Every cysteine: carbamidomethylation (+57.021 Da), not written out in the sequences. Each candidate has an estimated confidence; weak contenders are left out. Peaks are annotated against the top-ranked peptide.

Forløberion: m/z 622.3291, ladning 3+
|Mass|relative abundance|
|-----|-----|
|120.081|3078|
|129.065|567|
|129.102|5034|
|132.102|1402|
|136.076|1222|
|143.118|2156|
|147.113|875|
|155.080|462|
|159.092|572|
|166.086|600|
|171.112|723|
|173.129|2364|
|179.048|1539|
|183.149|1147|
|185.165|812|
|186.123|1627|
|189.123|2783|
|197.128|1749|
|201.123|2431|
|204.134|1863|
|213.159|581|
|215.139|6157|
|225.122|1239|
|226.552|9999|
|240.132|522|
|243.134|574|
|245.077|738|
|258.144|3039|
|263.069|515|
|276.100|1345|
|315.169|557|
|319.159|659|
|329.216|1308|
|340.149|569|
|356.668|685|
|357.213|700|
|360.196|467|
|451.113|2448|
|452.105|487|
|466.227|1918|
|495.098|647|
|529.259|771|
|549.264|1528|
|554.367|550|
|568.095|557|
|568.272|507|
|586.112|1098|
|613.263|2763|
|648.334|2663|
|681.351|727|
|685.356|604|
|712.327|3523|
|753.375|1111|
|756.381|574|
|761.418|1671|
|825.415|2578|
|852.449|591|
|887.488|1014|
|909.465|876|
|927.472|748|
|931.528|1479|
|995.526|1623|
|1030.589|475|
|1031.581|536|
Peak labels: {"147.11": "y1", "204.13": "y2", "319.16": "y3", "466.23": "y4", "613.26": "y5", "712.33": "y6", "356.67": "y6^2", "825.42": "y7", "995.53": "y9", "243.13": "b2", "927.47": "b9", "129.10": "y1-H2O", "186.12": "y2-H2O", "549.26": "y5-CH4SO", "648.33": "y6-CH4SO", "761.42": "y7-CH4SO", "1030.59": "y10-CH4SO", "225.12": "b2-H2O", "340.15": "b3-H2O", "753.38": "b7-H2O", "852.45": "b8-H2O", "909.47": "b9-H2O", "215.14": "a2", "360.20": "int IVM[Oxidation]", "120.08": "immonium F"}
Matches:
1. EIDEGKVVGIIVM[Oxidation]FDGK: 99%
PTMs: oxidation on M13; Theoretical neutral mass: 1863.9652 Da; Error: +0.1 ppm; Matched intensity: 46%; Backbone bonds with an ion: 10 of 16; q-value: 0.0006; From protein: Acetyltransferase (Ferpe_1603, H9UDR9); Residues: 59-75; Species: Fervidobacterium pennivorans; Cleavage: one end was not made by the enzyme; Order taken from the database: E1-I2, D3-V8

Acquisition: Species: Fervidobacterium pennivorans DSM 9078. Conditions of this sample: strain: DSM 9078; genome: CP003260. Proteolysis: trypsin. Tandem mass spectra were obtained on Orbitrap Exploris 480.